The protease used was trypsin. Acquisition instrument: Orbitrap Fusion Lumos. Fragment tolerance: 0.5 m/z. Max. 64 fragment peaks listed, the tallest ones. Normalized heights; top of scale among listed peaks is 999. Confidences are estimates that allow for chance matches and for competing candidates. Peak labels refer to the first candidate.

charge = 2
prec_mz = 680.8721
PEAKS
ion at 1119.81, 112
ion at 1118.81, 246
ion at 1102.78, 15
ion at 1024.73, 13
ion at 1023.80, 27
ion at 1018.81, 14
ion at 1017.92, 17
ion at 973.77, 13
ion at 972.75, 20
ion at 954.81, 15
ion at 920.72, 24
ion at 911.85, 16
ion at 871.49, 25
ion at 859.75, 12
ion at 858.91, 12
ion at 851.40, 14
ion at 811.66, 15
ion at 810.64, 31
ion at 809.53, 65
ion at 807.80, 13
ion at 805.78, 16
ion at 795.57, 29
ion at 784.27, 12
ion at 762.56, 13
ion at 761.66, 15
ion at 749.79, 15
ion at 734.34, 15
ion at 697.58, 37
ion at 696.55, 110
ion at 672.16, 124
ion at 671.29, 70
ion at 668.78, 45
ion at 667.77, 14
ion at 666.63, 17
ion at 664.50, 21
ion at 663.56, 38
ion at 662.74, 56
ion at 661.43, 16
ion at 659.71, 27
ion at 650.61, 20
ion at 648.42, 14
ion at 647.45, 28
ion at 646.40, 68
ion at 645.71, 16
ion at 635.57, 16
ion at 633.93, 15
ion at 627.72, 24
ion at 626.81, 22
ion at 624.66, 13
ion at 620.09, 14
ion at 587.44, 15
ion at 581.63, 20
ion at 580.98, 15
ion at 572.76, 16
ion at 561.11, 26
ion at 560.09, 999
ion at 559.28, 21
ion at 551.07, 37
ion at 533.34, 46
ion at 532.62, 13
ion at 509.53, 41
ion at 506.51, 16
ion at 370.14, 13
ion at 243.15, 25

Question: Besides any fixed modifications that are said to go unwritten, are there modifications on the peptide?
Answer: Modifications to report: none.

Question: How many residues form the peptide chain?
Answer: 12 residues in total.

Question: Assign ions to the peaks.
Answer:
m/z 920.72: y8
m/z 1118.81: y10 +PT
m/z 560.09: y10++
m/z 243.15: b2 +LE
m/z 672.16: precursor-H2O++
m/z 1119.81: y10 isotope

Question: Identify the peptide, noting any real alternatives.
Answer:
1. LEPTDAVEVFIK, 0.99

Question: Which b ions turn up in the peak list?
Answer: b2.

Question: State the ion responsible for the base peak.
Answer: m/z 560.09 corresponds to y10++, i.e. the last 10 residues (PTDAVEVFIK), charge 2+.